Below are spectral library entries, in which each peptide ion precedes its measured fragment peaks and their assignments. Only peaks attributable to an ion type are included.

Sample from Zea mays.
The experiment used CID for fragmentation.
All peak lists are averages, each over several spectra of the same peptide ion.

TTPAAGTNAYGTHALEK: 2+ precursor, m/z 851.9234
pic 389.234 intensité 4 <y3>; pic 442.221 intensité 5 <b5>; pic 460.274 intensité 5 <y4>; pic 597.327 intensité 3 <y5>;
pic 600.300 intensité 3 <b7>; pic 666.820 intensité 5 <y13++>; pic 741.857 intensité 3 <y15-H2O++>; pic 742.355 intensité 6 <y15-NH3++>;
pic 742.866 intensité 6 <y15-NH3++ iso1>; pic 750.864 intensité 100 <y15++>; pic 755.405 intensité 7 <y7>; pic 756.398 intensité 4 <y7 iso1>;
pic 768.362 intensité 3 <b9-NH3>; pic 842.903 intensité 6 <precursor-H2O++>; pic 843.403 intensité 14 <precursor-NH3++>; pic 918.452 intensité 9 <y8>;
pic 989.496 intensité 2 <y9>; pic 1103.534 intensité 4 <y10>; pic 1204.586 intensité 4 <y11>; pic 1261.608 intensité 7 <y12>;
pic 1332.641 intensité 4 <y13>; pic 1403.693 intensité 3 <y14>; pic 1427.678 intensité 4 <b15>; pic 1500.736 intensité 2 <y15>
Confidence in the match: confident, 99%